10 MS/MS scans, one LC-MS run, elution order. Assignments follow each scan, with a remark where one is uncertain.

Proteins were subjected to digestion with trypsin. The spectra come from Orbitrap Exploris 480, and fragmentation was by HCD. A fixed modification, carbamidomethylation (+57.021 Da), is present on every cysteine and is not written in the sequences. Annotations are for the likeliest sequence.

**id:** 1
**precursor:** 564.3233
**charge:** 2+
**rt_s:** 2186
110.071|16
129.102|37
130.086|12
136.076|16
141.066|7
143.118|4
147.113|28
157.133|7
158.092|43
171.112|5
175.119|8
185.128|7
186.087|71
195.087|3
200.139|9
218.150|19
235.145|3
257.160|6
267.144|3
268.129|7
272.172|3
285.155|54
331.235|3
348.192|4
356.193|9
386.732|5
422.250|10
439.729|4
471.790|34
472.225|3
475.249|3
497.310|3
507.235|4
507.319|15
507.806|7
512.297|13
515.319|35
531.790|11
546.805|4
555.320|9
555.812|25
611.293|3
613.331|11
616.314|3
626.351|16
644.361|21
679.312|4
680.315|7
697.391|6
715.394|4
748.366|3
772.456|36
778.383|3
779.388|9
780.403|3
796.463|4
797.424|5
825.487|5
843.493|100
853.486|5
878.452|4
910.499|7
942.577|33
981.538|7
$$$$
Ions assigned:
y1 147.113
y2 218.150
y3 331.235
y5 515.319
y6 644.361
y7 772.456
y7++ 386.732
y8 843.493
y8++ 422.250
b2 186.087
b3 285.155
b4 356.193
b6 613.331
b9 910.499
b10 981.538
y1-H2O 129.102
y1-NH3 130.086
y2-H2O 200.139
y5-H2O 497.310
y6-H2O 626.351
y8-H2O 825.487
b3-H2O 267.144
b3-NH3 268.129
a2 158.092
a3 257.160
parent-H2O++ 555.320
parent-NH3++ 555.812
int. AV-CO 143.118
int. LA-CO 157.133
int. AV 171.112
int. LA 185.128
First choice: NAVAKEPSLAK
Confidence in the match: secure
Close rivals: none in contention
Matched intensity: 71%
Bond coverage: 8 of 10
Measured neutral mass: 1126.632 Da

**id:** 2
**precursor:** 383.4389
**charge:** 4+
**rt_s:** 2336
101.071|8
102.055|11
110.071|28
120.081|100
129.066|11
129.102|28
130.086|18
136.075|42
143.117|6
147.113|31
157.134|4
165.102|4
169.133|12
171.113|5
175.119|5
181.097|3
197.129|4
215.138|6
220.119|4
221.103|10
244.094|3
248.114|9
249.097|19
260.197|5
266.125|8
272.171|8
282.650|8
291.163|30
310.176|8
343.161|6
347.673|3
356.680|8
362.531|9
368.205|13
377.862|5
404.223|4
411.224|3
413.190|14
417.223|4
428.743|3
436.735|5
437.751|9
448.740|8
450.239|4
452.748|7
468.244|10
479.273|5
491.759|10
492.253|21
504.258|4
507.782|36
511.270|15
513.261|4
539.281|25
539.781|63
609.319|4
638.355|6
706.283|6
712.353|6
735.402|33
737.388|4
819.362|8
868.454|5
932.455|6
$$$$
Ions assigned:
y1 147.113
y5 712.353
y5++ 356.680
y7++ 448.740
y8++ 513.261
b2 171.113
b4 343.161
y1-H2O 129.102
y1-NH3 130.086
y8-H2O++ 504.258
a2 143.117
int. AGD 244.094
imm. Q 101.071
imm. E 102.055
imm. H 110.071
imm. Y 136.075
First choice: VAGDYEAIHQYHK
Confidence in the match: secure
Close rivals: none in contention
Matched intensity: 27%
Bond coverage: 6 of 12
Measured neutral mass: 1529.726 Da
Further peaks fit a co-eluting peptide: FQHPVAGTYK (3+, m/z 383.20): y2 310.176, y3 411.224, b3 413.190, y4 468.244, y5 539.281, y6 638.355, y7 735.402

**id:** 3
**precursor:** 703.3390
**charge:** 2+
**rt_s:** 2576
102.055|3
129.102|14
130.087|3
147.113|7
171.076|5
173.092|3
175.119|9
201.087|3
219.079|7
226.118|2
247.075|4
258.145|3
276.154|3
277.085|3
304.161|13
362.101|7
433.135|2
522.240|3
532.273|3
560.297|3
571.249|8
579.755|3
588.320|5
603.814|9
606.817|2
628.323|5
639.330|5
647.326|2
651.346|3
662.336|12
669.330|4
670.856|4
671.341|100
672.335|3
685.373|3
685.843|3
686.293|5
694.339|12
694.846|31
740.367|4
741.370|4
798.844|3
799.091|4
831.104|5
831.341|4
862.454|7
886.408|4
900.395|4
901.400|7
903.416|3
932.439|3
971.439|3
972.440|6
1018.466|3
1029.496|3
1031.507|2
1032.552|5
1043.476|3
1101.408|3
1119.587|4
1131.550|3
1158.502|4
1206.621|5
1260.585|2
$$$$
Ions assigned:
y1 175.119
y5 588.320
y8 903.416
b2 277.085
y8-NH3 886.408
b6-CH4SO 639.330
a1 102.055
parent-CH4SO++ 671.341
parent-H2O++ 694.339
First choice: EM(+15.99)ILAEDAEGRR
Confidence in the match: probable
Close rivals: none in contention
Matched intensity: 34%
Bond coverage: 4 of 11
Measured neutral mass: 1404.663 Da
Further peaks fit a co-eluting peptide: DMDAACAHIDER (2+, m/z 702.29): b2 247.075, y2 304.161, b3 362.101, b4 433.135, y4 532.273, y5 669.330, y6 740.367, y7 900.395, y8 971.439

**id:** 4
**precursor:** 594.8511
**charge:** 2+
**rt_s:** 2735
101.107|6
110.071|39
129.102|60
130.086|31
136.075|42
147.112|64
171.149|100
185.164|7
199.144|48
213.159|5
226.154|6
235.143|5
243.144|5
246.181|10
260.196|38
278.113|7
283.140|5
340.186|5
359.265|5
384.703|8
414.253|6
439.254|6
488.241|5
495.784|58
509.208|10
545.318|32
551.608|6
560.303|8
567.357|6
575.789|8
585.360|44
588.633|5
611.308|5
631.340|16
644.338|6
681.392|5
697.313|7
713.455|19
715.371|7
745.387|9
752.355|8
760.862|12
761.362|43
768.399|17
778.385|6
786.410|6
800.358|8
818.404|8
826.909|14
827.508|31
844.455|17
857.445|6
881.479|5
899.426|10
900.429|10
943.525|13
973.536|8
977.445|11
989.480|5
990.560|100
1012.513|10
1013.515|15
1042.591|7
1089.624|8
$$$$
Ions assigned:
y1 147.112
b5 585.360
b6 713.455
b7++ 414.253
b9 1042.591
y1-H2O 129.102
y1-NH3 130.086
imm. K 101.107
First choice: LKELTKNNTK
Confidence in the match: uncertain
Close rivals: VSNKTNATLLK - outside chance
Measured neutral mass: 1187.688 Da

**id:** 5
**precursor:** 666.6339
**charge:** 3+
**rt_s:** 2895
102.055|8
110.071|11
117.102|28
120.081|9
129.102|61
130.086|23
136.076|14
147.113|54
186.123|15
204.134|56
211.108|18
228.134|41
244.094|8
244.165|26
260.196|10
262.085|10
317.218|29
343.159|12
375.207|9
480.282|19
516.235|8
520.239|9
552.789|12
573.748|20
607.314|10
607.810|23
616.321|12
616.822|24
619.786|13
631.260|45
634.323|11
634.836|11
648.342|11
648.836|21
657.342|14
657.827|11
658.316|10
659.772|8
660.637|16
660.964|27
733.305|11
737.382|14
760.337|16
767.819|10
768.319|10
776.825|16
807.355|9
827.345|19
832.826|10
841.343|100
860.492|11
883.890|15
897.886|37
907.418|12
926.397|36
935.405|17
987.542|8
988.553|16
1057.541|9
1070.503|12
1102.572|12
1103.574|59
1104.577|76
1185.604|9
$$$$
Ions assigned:
y1 147.113
y2 204.134
y3 317.218
y7 737.382
y11++ 619.786
y14++ 807.355
b6 760.337
b8++ 516.235
b9++ 573.748
b10++ 631.260
b11++ 659.772
b12++ 733.305
b13++ 776.825
b14++ 841.343
b15++ 897.886
b16++ 926.397
y1-H2O 129.102
y1-NH3 130.086
y2-H2O 186.123
b13-H2O++ 767.819
b14-NH3++ 832.826
parent-H2O+++ 660.637
parent-NH3+++ 660.964
imm. E 102.055
imm. F 120.081
imm. Y 136.076
b13-H2O++ 13C 768.319
First choice: NRNPYDRDDDGFSELGK
Confidence in the match: secure
Close rivals: none in contention
Matched intensity: 51%
Bond coverage: 11 of 16
Measured neutral mass: 1996.880 Da
Further peaks fit a co-eluting peptide: VQDGADAVKDALK (2+, m/z 665.35): b2 228.134, y2 260.196, b3 343.159, y10 987.542, b11 1070.503, y11 1102.572

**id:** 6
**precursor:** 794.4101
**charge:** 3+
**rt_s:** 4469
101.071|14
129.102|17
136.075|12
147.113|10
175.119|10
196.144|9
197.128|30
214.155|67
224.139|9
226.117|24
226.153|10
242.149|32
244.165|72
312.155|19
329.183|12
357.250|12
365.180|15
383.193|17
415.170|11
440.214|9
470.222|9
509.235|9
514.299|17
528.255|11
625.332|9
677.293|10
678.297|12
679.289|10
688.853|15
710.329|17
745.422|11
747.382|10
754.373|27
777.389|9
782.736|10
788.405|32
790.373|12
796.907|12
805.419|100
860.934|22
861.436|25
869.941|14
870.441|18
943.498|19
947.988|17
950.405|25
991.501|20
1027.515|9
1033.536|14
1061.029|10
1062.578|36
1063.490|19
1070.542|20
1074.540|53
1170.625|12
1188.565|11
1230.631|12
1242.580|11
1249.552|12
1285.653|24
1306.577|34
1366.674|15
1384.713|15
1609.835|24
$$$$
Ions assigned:
y1 147.113
y2 244.165
y3 357.250
y8 943.498
y10 1170.625
y11 1285.653
y12 1384.713
y14 1609.835
y14++ 805.419
y15++ 869.941
y17++ 947.988
y18++ 991.501
y20++ 1070.542
b2 242.149
b3 329.183
y1-H2O 129.102
y2-H2O 226.153
y14-NH3++ 796.907
y15-H2O++ 860.934
b2-H2O 224.139
b3-NH3 312.155
b4-NH3 383.193
b5-NH3 470.222
b7-H2O 625.332
b8-H2O 754.373
a1 101.071
a2 214.155
parent-H2O+++ 788.405
int. PQ 226.117
int. PQVD 440.214
y15-H2O++ 13C 861.436
y15++ 13C 870.441
First choice: QLSASGVEPQVDNLNTHSFLPK
Confidence in the match: secure
Close rivals: none in contention
Matched intensity: 60%
Bond coverage: 13 of 21
Measured neutral mass: 2380.208 Da
Further peaks fit a co-eluting peptide: GLIGGELCEM(+15.99)PLER (2+, m/z 795.38): y1 175.119, y4 514.299, y6 790.373, y7 950.405, y8 1063.490, y10 1249.552, y11 1306.577

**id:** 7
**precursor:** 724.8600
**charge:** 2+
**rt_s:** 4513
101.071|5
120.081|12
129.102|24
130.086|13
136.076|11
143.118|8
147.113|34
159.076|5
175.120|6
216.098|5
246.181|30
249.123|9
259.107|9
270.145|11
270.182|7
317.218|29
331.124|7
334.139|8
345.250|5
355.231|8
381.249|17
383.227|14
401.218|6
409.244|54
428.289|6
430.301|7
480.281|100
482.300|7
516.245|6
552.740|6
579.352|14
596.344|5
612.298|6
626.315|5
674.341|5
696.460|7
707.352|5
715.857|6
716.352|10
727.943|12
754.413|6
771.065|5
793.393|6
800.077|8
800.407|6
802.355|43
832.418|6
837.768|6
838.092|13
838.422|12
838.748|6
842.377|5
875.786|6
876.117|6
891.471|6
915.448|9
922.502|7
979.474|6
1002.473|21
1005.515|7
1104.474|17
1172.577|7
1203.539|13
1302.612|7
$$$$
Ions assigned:
y1 147.113
y2 246.181
y3 345.250
y6 754.413
y7 891.471
y8 1005.515
y12++ 674.341
b2 159.076
b3 216.098
b4 331.124
b8 842.377
b10 1104.474
b10++ 552.740
b11 1203.539
b12 1302.612
y1-H2O 129.102
y1-NH3 130.086
parent-H2O++ 715.857
parent-NH3++ 716.352
imm. F 120.081
First choice: TGGDLNHFFDVVK
Confidence in the match: secure
Close rivals: none in contention
Matched intensity: 29%
Bond coverage: 11 of 12
Measured neutral mass: 1447.705 Da
Further peaks fit a co-eluting peptide: EFGISIPDDQAEK (2+, m/z 724.85): b3 334.139, y7 802.355, y9 1002.473, y11 1172.577

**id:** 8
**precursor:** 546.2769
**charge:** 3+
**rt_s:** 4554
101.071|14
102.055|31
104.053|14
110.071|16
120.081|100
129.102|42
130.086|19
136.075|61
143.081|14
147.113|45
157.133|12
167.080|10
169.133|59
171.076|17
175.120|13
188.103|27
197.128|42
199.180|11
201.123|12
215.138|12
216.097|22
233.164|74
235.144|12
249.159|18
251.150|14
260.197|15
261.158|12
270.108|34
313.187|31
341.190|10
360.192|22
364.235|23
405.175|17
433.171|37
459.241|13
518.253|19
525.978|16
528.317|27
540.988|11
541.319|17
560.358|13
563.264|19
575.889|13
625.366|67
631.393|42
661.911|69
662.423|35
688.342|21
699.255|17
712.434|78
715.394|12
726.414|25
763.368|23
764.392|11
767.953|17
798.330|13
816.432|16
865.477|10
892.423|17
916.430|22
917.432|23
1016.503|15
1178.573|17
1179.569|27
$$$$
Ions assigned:
y1 147.113
y2 261.158
y5 528.317
y6 625.366
y6++ 313.187
y7 726.414
b5 699.255
b6 798.330
y1-H2O 129.102
y1-NH3 130.086
imm. Q 101.071
imm. E 102.055
imm. Y 136.075
First choice: YDYQEVITPPIGNK
Confidence in the match: secure
Close rivals: none in contention
Matched intensity: 25%
Bond coverage: 7 of 13
Measured neutral mass: 1635.809 Da

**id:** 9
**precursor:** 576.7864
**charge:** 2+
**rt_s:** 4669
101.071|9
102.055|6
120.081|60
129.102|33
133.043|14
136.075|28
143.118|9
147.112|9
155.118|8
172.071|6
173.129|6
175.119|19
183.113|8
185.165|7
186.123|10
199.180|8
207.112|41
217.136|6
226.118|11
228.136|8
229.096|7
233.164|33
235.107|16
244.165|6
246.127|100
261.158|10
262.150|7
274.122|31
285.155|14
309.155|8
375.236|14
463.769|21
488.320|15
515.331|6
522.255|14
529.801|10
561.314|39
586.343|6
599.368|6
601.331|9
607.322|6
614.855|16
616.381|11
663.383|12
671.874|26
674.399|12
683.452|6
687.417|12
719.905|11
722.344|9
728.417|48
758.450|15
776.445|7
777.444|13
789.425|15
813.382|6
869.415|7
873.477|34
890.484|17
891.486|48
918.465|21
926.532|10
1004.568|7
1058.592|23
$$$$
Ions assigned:
y1 175.119
y5 561.314
y6 674.399
y7 789.425
y8 918.465
b2 235.107
b8-H2O 813.382
a2 207.112
imm. E 102.055
imm. F 120.081
First choice: SFEDLPAAFR
Confidence in the match: secure
Close rivals: none in contention
Matched intensity: 22%
Bond coverage: 5 of 9
Protein match: Capsule polysaccharide biosynthesis protein (EAJ06_12405, A0A4Q5HCN4)
Measured neutral mass: 1151.558 Da
Further peaks fit a co-eluting peptide: CILNGLGKDAAQIISR (3+, m/z 576.98): y2 262.150, b2 274.122, y3 375.236, y4 488.320, y5 616.381, y6 687.417, y7 758.450, y8 873.477, y10 1058.592

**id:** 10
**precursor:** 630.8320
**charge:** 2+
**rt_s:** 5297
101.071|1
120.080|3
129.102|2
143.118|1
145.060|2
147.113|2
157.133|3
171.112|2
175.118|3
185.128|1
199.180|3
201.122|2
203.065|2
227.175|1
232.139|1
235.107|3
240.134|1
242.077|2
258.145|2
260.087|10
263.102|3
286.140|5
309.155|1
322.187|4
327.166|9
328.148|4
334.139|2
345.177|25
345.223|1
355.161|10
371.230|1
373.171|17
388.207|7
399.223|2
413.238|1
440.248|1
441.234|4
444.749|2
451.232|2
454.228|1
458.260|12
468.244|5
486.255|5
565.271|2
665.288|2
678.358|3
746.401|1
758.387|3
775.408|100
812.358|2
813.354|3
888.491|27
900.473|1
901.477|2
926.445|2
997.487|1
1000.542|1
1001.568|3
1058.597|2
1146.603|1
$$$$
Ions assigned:
y1 175.118
y2 322.187
y3 451.232
y4 565.271
y5 678.358
y6 775.408
y6++ 388.207
y7 888.491
y7++ 444.749
y8 1001.568
y9 1058.597
b2 203.065
b3 260.087
b4 373.171
b5 486.255
y6-NH3 758.387
b3-H2O 242.077
b4-H2O 355.161
b5-H2O 468.244
a4 345.177
a5 458.260
int. GI-CO 143.118
int. GI 171.112
int. II-CO 199.180
int. II 227.175
int. DGI 286.140
int. DGII 399.223
int. PLNE 454.228
imm. F 120.080
First choice: SDGIIPLNEFR
Confidence in the match: secure
Close rivals: none in contention
Matched intensity: 80%
Bond coverage: 9 of 10
Measured neutral mass: 1259.649 Da